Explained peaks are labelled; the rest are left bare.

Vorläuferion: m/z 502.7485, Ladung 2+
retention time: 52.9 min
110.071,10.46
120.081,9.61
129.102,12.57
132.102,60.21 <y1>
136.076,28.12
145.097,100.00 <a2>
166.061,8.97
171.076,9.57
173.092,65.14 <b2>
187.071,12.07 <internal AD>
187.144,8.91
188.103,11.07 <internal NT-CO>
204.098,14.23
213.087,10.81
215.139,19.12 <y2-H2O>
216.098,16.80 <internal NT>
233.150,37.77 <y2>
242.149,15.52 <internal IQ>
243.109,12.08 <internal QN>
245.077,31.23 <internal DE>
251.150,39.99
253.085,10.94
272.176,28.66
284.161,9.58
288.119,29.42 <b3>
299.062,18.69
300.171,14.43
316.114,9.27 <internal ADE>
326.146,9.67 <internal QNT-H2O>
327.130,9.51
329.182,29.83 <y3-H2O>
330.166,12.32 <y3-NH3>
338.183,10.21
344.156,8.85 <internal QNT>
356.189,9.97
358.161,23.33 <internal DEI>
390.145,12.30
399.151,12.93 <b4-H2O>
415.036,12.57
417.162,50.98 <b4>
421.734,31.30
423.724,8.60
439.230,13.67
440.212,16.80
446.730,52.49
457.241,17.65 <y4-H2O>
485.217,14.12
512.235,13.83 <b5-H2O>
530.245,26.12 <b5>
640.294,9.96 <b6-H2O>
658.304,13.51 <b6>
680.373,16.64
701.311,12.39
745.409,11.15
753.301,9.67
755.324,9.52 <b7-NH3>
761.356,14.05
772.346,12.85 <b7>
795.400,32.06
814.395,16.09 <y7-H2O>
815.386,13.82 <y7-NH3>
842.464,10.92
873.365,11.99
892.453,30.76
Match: TADEIQNTL
Conf.: secure
Chemical formula: C41H69N11O18 | Monoisotopic mass: 1003.4822 Da | Precursor mass error: +0.2 ppm | Explained intensity: 55% | Bonds covered: 7 of 8 | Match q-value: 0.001 | Species: Homo sapiens | Order taken from the database: T1-A2

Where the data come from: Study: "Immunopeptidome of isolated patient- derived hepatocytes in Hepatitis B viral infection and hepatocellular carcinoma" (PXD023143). Source species: Homo sapiens. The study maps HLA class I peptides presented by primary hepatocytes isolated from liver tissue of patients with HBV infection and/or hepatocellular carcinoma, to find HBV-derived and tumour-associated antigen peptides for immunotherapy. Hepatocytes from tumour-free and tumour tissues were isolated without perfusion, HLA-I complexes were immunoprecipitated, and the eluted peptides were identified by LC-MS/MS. Digestion enzyme: none used. Instrument: Orbitrap Fusion Lumos, HCD.